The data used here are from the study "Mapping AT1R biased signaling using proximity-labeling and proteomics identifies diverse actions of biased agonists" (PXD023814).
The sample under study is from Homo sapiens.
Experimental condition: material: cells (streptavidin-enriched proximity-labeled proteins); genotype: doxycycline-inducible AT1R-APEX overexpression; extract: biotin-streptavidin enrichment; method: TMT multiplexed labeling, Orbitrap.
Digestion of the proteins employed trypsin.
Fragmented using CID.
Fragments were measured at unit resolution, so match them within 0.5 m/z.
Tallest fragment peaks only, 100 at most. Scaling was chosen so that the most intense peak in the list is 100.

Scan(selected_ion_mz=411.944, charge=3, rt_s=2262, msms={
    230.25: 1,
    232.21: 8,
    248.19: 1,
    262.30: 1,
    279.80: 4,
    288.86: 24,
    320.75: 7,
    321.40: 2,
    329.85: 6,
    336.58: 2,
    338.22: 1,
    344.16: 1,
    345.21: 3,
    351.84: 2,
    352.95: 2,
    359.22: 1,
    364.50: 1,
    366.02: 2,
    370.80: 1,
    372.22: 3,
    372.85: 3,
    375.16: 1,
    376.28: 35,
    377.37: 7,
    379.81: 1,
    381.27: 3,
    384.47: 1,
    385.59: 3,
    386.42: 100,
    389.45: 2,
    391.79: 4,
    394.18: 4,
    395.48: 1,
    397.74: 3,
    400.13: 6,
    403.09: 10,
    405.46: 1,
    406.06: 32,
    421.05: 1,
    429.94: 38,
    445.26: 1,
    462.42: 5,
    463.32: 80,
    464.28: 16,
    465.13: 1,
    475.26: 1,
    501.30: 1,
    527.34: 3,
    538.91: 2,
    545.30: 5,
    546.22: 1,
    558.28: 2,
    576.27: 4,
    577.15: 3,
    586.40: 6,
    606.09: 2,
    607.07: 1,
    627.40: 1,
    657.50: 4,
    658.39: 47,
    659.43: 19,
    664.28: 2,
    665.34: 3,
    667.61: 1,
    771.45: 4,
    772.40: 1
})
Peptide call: [TMT6plex]-TLTLISK[TMT6plex]
Confidence: high
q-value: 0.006; Observed mass: 1232.810 Da; Residues the ladder does not order: T1-T3
Peak identities: 376.28: y1 +K[TMT6plex], 463.32: y2 +S, 232.21: y2^2, 576.27: y3 +I, 288.86: y3^2, 345.21: y4^2 +L, 545.30: b3 +[TMT6plex]-TLT, 658.39: b4 +L, 329.85: b4^2, 771.45: b5 +I, 386.42: b5^2, 429.94: b6^2 +S, 527.34: b3-H2O, 406.06: parent-H2O^3, 464.28: y2 iso1, 546.22: b3 iso1, 659.43: b4 iso1, 772.40: b5 iso1